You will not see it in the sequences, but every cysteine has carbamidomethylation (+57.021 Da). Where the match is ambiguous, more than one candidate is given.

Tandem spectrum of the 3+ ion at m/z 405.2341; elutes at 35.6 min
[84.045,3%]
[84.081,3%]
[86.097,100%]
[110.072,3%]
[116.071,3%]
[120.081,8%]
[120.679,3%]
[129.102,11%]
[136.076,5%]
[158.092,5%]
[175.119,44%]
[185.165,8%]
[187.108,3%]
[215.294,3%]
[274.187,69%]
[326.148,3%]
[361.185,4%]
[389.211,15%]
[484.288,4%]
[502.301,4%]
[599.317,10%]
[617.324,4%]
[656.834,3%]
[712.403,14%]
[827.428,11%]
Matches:
1. IVRDLDLDVR - 80%
2. LVRDLDLDVR - 15%
These differ only by I and L, which have the same mass.
Measured neutral mass: 1212.680 Da
Matched peaks (top candidate): {"L/I immonium": 86.097, "y_1-NH3": 158.092, "y_1": 175.119, "a_2": 185.165, "y_2": 274.187, "y_3": 389.211, "b_4": 484.288, "y_4": 502.301, "y_5-H2O": 599.317, "y_5": 617.324, "b_6": 712.403, "y_7-H2O": 827.428}

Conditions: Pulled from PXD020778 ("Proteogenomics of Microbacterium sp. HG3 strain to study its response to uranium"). Organism: Microbacterium sp. Conditions of this sample: strain: HG3. The peptides result from digestion with trypsin. Acquisition was done on Q Exactive HF.